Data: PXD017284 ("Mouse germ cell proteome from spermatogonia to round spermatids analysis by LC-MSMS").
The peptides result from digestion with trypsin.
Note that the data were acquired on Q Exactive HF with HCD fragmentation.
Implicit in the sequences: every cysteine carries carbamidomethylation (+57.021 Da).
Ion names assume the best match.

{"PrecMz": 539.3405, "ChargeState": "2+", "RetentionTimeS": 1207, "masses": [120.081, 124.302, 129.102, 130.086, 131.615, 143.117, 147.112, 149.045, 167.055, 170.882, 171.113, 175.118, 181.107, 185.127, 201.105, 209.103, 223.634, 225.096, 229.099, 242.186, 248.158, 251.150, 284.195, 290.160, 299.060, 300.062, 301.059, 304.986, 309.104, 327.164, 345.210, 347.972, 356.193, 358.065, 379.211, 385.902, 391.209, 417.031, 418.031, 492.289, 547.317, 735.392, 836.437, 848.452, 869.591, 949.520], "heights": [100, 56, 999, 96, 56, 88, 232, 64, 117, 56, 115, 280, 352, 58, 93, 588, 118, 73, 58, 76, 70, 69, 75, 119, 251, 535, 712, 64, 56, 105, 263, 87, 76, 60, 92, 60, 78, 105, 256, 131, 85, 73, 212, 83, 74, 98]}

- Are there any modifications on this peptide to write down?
  The answer is no.

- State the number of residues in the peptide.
  It has 10 residues.

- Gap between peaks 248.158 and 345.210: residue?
  The gap amounts to 97.052; the matching residue is proline (P) at residue mass 97.053.

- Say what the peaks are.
  129.102 y1-H2O
209.103 b2
181.107 a2
345.210 y3
147.112 y1
492.289 b5
290.160 b3-H2O
130.086 y1-NH3
379.211 b4
284.195 int VAL
248.158 y2

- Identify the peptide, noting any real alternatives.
  HAVALLKPTK 99%

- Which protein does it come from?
  Ubiquinone biosynthesis monooxygenase COQ6, mitochondrial (Coq6, Q8R1S0), residues 324 to 333.